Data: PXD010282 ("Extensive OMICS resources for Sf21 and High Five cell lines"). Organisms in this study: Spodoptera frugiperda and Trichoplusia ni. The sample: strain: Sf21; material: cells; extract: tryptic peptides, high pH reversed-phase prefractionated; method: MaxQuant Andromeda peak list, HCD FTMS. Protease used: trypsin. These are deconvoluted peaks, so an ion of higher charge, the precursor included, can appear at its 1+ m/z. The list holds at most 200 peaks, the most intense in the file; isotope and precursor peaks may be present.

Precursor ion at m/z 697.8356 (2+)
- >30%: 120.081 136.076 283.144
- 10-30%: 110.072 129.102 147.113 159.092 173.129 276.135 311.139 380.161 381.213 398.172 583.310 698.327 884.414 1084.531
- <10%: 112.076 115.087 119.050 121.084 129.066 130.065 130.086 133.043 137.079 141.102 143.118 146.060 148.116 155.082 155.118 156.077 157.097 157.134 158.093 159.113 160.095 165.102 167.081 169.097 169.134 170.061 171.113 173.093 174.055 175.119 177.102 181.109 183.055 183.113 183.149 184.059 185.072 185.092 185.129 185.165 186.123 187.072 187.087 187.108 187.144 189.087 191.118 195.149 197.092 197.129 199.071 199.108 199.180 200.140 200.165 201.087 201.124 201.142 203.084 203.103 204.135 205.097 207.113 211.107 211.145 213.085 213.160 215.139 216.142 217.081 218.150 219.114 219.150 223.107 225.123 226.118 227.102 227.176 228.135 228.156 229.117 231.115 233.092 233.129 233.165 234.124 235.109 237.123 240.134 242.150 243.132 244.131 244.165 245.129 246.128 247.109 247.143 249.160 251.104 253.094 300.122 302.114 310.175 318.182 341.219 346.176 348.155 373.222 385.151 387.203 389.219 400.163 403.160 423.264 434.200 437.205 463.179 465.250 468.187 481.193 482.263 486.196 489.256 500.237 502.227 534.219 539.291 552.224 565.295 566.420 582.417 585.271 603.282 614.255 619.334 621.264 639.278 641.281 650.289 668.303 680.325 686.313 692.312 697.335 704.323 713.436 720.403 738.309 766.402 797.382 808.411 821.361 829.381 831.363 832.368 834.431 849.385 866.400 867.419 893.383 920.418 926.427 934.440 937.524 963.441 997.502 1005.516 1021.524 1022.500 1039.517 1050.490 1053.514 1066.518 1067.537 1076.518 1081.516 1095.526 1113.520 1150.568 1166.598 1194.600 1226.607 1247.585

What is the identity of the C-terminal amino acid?
K (lysine).

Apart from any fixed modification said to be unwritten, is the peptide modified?
No, nothing to report.

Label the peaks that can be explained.
120.081 imm. F, 121.084 imm. F iso1, 129.102 y1-H2O, 130.086 y1-NH3, 136.076 imm. Y, 137.079 imm. Y iso1, 147.113 y1, 148.116 y1 iso1, 159.092 imm. W, 160.095 imm. W iso1, 185.092 int TT-H2O, 189.087 int DT-CO, 199.071 int DT-H2O, 200.140 y2-H2O, 201.124 y2-NH3, 203.103 int TT, 207.113 int YA-CO, 217.081 int DT, 218.150 y2, 223.107 int YS-CO, 233.092 int YS-H2O, 235.109 int YA, 251.104 int YS, 283.144 a2, 302.114 int WD, 311.139 b2, 380.161 b3-H2O, 381.213 y3, 385.151 int WDT-H2O, 387.203 int SLW, 398.172 b3, 403.160 int WDT, 434.200 y7-NH3^2+, 437.205 int TTYA, 481.193 int DTTY, 482.263 y4, 502.227 int SLWD, 565.295 y5-H2O, 583.310 y5, 680.325 y6-H2O, 866.400 y7-H2O, 884.414 y7, 997.502 y8, 1066.518 y9-H2O, 1084.531 y9, 1247.585 y10

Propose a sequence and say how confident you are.
FYSLWDTTYAK - 99%

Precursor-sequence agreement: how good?
With a calculated m/z of 697.8350, the error comes to +0.9 ppm.

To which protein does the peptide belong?
dolichyl-diphosphooligosaccharide--protein glycotransferase (LOC118275936, A0A9R0DEK2, Spodoptera frugiperda), residues 340 to 350 (not unique: other genes encoding it, 3).

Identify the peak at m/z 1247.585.
m/z 1247.585 is identified as y10, representing the last 10 residues (YSLWDTTYAK), charge 1+.

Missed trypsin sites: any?
No site was missed.